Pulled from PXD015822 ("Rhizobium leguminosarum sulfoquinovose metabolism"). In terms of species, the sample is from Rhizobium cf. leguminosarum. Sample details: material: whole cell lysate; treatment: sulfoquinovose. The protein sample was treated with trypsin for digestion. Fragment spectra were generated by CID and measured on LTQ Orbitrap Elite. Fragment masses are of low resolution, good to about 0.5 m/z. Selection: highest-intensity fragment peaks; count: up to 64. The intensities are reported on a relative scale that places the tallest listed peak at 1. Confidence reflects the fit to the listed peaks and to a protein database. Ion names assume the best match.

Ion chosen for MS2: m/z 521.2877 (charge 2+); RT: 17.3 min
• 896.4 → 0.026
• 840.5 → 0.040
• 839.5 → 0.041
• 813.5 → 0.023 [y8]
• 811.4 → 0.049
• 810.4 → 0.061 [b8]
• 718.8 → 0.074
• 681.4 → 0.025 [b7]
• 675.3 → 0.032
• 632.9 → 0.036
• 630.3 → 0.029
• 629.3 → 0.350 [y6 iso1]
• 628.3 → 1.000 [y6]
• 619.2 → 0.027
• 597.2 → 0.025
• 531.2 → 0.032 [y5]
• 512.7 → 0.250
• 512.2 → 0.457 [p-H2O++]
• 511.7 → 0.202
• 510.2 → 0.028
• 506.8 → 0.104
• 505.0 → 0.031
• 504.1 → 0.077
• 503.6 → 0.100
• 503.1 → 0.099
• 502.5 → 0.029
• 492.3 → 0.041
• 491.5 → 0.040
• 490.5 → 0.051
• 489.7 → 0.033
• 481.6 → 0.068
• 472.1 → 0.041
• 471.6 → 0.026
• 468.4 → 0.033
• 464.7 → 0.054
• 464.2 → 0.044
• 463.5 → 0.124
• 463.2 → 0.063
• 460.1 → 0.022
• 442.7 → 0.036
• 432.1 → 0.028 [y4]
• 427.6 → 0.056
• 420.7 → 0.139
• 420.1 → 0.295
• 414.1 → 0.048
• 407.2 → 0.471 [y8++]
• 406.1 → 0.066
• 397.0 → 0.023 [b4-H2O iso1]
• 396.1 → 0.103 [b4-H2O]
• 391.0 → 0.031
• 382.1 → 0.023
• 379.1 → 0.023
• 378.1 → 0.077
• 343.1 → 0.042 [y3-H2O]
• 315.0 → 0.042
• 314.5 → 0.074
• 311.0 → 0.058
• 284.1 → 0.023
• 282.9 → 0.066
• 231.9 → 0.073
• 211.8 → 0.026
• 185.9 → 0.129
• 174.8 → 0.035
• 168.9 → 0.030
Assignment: LDGKPVAEGR (0.99)
Modifications: none | Elemental formula: C44H76N14O15 | Monoisotopic mass: 1040.5615 Da | Mass error: -0.6 ppm | Explained intensity: 44% | Backbone bonds with an ion: 6 of 9 | Observed mass: 1040.561 Da | Residues whose order the peaks leave open: L1-D2, G3-K4, G9-R10